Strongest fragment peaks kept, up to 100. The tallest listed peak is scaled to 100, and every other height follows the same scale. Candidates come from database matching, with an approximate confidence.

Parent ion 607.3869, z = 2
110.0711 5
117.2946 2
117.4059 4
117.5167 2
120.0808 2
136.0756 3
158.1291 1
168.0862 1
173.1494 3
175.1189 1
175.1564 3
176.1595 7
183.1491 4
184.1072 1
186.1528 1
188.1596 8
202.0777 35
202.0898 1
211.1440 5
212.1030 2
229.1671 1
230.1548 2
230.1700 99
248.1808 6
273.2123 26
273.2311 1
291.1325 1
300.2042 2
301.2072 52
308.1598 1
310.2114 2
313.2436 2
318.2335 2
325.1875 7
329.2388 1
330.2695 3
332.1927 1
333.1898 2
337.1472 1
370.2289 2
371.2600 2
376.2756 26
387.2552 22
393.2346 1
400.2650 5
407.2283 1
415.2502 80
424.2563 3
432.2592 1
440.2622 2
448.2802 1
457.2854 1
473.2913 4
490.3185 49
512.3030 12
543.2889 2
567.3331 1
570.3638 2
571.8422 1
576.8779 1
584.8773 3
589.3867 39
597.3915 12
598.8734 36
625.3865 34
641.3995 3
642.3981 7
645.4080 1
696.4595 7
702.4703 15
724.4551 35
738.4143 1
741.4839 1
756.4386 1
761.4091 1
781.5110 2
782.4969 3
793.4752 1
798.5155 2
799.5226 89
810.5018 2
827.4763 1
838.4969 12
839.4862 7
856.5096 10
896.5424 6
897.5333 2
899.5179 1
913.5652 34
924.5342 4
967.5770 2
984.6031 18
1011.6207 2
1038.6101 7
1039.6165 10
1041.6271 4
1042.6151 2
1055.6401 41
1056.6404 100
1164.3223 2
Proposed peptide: (+229.16)-ANPLVNK(+229.16) (99%)
Molecular formula: C49[13C]8H98N12[15N]2O14
Matched intensity: 67%
Cleavages seen: 6 of 6
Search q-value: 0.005
Measured neutral mass: 1212.759 Da
Order not shown by the fragments: none
Assignments: 183.1491 is int. PL-CO, 184.1072 is int. NP-CO, 211.1440 is int. PL, 212.1030 is int. NP, 230.1700 is whole tag, 273.2123 is a1, 301.2072 is b1, 310.2114 is int. PLV, 325.1875 is int. NPL, 376.2756 is y1, 387.2552 is a2, 400.2650 is y5++, 415.2502 is b2, 424.2563 is int. NPLV, 457.2854 is y6++, 473.2913 is y2-NH3, 490.3185 is y2, 512.3030 is b3, 589.3867 is y3, 597.3915 is a4, 598.8734 is p-NH3++, 625.3865 is b4, 696.4595 is a5, 702.4703 is y4, 724.4551 is b5, 782.4969 is y5-NH3, 799.5226 is y5, 810.5018 is a6, 838.4969 is b6, 896.5424 is y6-NH3, 913.5652 is y6

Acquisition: The origin of the sample is Chryseobacterium sp. P567. Sample conditions: strain: WX1; material: cells; time: 24 h; medium: doxycycline degradation medium. Proteins were subjected to digestion with trypsin. MS/MS on Orbitrap Exploris 480, fragmentation by HCD.